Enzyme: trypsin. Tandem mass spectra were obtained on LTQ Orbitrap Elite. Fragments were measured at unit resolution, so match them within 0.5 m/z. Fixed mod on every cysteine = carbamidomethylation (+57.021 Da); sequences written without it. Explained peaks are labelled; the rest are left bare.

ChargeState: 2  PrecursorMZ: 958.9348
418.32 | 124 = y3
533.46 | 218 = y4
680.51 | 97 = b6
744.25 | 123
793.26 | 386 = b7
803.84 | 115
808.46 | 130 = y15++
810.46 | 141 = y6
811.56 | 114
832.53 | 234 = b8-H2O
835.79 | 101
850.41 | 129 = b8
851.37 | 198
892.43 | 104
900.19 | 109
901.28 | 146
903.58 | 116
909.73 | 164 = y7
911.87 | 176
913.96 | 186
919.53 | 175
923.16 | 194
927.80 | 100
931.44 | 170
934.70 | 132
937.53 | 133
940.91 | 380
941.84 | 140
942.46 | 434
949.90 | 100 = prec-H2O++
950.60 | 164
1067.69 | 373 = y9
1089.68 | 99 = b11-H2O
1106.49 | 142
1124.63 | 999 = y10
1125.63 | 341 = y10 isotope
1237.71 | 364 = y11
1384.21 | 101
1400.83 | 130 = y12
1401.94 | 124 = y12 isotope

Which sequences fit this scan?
{"DWSGAYLGGTVNYDWGR": "very high"}

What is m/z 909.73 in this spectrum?
m/z 909.73 is labelled y7, which refers to the last 7 residues (VNYDWGR), charge 1+.

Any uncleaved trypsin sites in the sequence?
None.

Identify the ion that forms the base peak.
It is y10 at m/z 1124.63: the last 10 residues (GGTVNYDWGR), charge 1+.